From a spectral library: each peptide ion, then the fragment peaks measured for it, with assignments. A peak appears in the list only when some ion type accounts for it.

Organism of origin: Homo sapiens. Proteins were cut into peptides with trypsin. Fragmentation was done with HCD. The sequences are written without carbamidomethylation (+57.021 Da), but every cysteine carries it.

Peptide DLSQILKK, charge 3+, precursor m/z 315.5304
{129.102, 0.39} "y1-H2O"
{130.086, 0.08} "y1-NH3"
{147.113, 0.13} "y1"
{194.649, 0.03} "y3(2+)"
{198.087, 0.01} "SQ-H2O internal"
{201.123, 1.00} "a2"
{216.098, 0.39} "SQ internal"
{229.118, 0.07} "b2"
{242.186, 0.12} "LK internal"
{257.197, 0.05} "y2-H2O"
{275.207, 0.20} "y2"
{306.707, 0.13} "y5-NH3(2+)"
{329.182, 0.09} "LSQ internal"
{349.730, 0.02} "y6-H2O(2+)"
{358.736, 0.39} "y6(2+)"
{388.290, 0.17} "y3"
{501.376, 0.39} "y4"
{612.409, 0.05} "y5-NH3"
{629.435, 0.02} "y5"
{716.459, 0.05} "y6"
P(correct): 99%

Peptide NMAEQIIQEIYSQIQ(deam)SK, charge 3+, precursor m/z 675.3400
{214.155, 0.07} "QI-CO internal"
{216.099, 0.09} "SQ internal"
{218.096, 0.15} "a2"
{227.175, 0.06} "II internal"
{234.144, 0.15} "y2"
{240.096, 0.12} "EQ-H2O internal"
{242.150, 0.10} "QI internal"
{246.091, 0.30} "b2"
{258.108, 0.31} "EQ internal"
{317.126, 0.27} "b3"
{329.146, 0.14} "AEQ internal"
{345.176, 0.08} "y3-H2O"
{363.186, 0.10} "y3"
{371.192, 0.14} "EQI internal"
{446.170, 0.08} "b4"
{574.227, 0.35} "b5"
{586.315, 0.07} "y5-H2O"
{659.313, 0.08} "a6"
{670.286, 0.26} "b6-NH3"
{687.310, 0.52} "b6"
{691.361, 0.71} "y6"
{800.394, 0.08} "b7"
{837.397, 0.13} "y7-NH3"
{854.423, 1.00} "y7"
{967.506, 0.42} "y8"
{1096.549, 0.32} "y9"
{1224.603, 0.12} "y10"
P(correct): 98%

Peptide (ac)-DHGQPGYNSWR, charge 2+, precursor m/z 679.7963
{101.070, 0.01} "immonium Q"
{110.071, 0.07} "immonium H"
{136.076, 0.01} "immonium Y"
{175.118, 0.04} "y1"
{195.087, 0.02} "HG internal"
{267.108, 0.07} "a2"
{277.093, 0.14} "b2-H2O"
{295.103, 0.14} "b2"
{323.146, 0.04} "HGQ internal"
{334.114, 0.11} "b3-H2O"
{352.123, 0.08} "b3"
{452.188, 0.07} "a4"
{462.172, 0.16} "b4-H2O"
{480.183, 0.19} "b4"
{495.230, 0.02} "y8-H2O(2+)"
{592.764, 0.03} "y10-NH3(2+)"
{601.277, 0.21} "y10(2+)"
{670.791, 0.31} "precursor-H2O(2+)"
{725.342, 0.01} "y5"
{782.359, 0.06} "y6"
{862.386, 0.04} "y7-NH3"
{879.409, 1.00} "y7"
{989.458, 0.01} "y8-H2O"
{1007.468, 0.10} "y8"
{1047.467, 0.06} "y9-NH3"
{1064.489, 0.52} "y9"
P(correct): 99%

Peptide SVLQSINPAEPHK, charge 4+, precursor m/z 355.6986
{110.073, 0.08} "immonium H"
{129.104, 0.08} "y1-H2O"
{130.088, 0.05} "y1-NH3"
{147.114, 0.08} "y1"
{159.114, 1.00} "a2"
{169.099, 0.09} "b2-H2O"
{187.109, 0.23} "b2"
{191.118, 0.06} "y3(2+)"
{207.126, 0.04} "PH-CO internal"
{212.105, 0.03} "NP internal"
{226.792, 0.05} "y6(3+)"
{235.121, 0.22} "PH internal"
{242.152, 0.12} "LQ internal"
{284.175, 0.12} "y2"
{298.142, 0.08} "PAE internal"
{330.680, 0.08} "y6-H2O(2+)"
{339.685, 0.34} "y6(2+)"
{363.216, 0.10} "y3-H2O"
{364.165, 0.05} "EPH internal"
{381.228, 0.33} "y3"
{388.194, 0.03} "y7-NH3(2+)"
{396.705, 0.03} "y7(2+)"
{492.261, 0.12} "y4-H2O"
{510.270, 0.06} "y4"
{532.257, 0.04} "PAEPH internal"
{563.299, 0.04} "y5-H2O"
{581.309, 0.16} "y5"
{610.361, 0.03} "b6-H2O"
{678.363, 0.17} "y6"
{724.405, 0.03} "b7-H2O"
P(correct): 99%

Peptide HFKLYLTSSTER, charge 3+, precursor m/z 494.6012
{110.073, 0.35} "immonium H"
{136.077, 0.26} "immonium Y"
{158.094, 0.03} "y1-NH3"
{161.093, 0.03} "TS-CO internal"
{175.121, 0.17} "y1"
{189.089, 0.03} "TS internal"
{249.162, 0.10} "LY-CO internal"
{254.658, 0.09} "b4-H2O(2+)"
{257.142, 0.13} "a2"
{263.663, 0.02} "b4(2+)"
{276.173, 0.04} "FK internal"
{277.156, 0.05} "LY internal"
{285.137, 0.23} "b2"
{287.137, 0.03} "y2-NH3"
{304.164, 0.03} "y2"
{345.196, 0.05} "b5(2+)"
{388.188, 0.03} "y3-NH3"
{401.738, 0.04} "b6(2+)"
{405.212, 0.10} "y3"
{413.233, 0.05} "b3"
{443.257, 0.04} "b7-H2O(2+)"
{488.598, 0.11} "precursor-H2O(3+)"
{492.245, 0.31} "y4"
{508.308, 0.17} "b4-H2O"
{526.318, 0.07} "b4"
{561.272, 0.05} "y5-H2O"
{562.257, 0.03} "y5-NH3"
{579.278, 0.82} "y5"
{671.375, 0.02} "b5-H2O"
{680.326, 1.00} "y6"
{689.381, 0.09} "b5"
{775.399, 0.04} "y7-H2O"
{793.411, 0.19} "y7"
{802.469, 0.03} "b6"
{938.467, 0.03} "y8-H2O"
{956.474, 0.06} "y8"
{1069.567, 0.04} "y9"
P(correct): 99%